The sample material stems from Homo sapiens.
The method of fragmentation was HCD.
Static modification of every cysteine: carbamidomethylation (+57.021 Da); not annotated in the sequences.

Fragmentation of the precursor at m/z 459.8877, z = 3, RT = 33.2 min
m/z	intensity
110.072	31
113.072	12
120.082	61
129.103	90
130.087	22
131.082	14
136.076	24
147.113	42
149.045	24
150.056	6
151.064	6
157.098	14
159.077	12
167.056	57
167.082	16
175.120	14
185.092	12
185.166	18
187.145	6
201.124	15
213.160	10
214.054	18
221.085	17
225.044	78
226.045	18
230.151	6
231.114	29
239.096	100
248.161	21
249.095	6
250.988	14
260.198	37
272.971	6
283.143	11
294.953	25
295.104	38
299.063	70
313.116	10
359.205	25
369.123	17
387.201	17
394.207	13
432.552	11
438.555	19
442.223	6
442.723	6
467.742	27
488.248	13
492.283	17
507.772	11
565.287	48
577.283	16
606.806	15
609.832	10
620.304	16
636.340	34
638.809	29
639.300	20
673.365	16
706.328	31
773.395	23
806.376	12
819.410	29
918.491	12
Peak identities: 110.07: Imm-H, 120.08: Imm-F, 129.10: y1-H2O, 130.09: y1-NH3, 147.11: y1, 185.09: b2-CH4SO, 230.15: y2-H2O, 248.16: y2, 249.10: b2, 387.20: y7^2, 438.56: precursor-CH4SO^3, 442.22: y8-H2O^2, 442.72: y8-NH3^2, 492.28: y4, 507.77: y9^2, 565.29: y10^2, 606.81: y11-CH4SO^2, 636.34: y6, 638.81: y11^2, 773.40: y7
ID: TM[Oxidation]DLQHGSPFTK (very high)
PTMs: oxidation on M2
Elemental formula: C59H92N16O20S
Calculated mass: 1376.6395 Da
Matched intensity: 34%
Bond coverage: 8 of 11
Observed mass: 1376.641 Da
Stretches of unproven order: L4-Q5, G7-S8, P9-F10